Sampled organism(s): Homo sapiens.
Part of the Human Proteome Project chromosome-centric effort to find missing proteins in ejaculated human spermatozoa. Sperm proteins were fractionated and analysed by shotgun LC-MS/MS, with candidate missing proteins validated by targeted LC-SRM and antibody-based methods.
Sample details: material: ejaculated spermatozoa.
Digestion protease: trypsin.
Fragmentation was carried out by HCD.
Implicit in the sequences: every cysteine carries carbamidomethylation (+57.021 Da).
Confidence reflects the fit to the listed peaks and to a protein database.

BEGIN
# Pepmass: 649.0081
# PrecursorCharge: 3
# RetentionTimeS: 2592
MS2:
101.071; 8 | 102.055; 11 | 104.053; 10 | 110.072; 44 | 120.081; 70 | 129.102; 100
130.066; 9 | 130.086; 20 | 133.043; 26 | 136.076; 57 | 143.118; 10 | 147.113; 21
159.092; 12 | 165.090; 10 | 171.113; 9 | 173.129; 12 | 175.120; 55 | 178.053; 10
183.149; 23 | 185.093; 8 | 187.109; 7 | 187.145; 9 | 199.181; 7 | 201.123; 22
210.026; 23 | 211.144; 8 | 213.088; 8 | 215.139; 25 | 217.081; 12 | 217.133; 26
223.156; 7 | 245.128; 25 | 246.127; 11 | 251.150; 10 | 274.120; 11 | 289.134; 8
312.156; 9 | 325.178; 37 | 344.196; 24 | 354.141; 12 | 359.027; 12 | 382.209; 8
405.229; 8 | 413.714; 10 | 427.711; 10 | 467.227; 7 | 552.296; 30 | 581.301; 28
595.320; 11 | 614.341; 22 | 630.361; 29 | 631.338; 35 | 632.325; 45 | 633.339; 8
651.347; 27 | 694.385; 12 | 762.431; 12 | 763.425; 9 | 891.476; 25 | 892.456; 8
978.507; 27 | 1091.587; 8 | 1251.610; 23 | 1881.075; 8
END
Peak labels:
175.12: y1
405.23: y3
552.30: y4
325.18: y5^2+
762.43: y6
891.48: y7
978.51: y8
1091.59: y9
1251.61: y10
581.30: b5
694.39: b6
427.71: b7^2+
289.13: y2-NH3
632.33: y5-NH3
211.14: b2-NH3
344.20: int. PFV
354.14: int. SEH
467.23: int. SEHI
102.06: Imm-E
104.05: Imm-M
110.07: Imm-H
120.08: Imm-F
133.04: Imm-C(cam)
Possible peptides:
  KVSEHICLSELPFVMR	0.99
Monoisotopic mass: 1943.9961 Da; Precursor error: +3.3 ppm; Explained intensity: 43%; Bonds covered: 10 of 15; Protein's organism: Homo sapiens; Precursor neutral mass: 1944.002 Da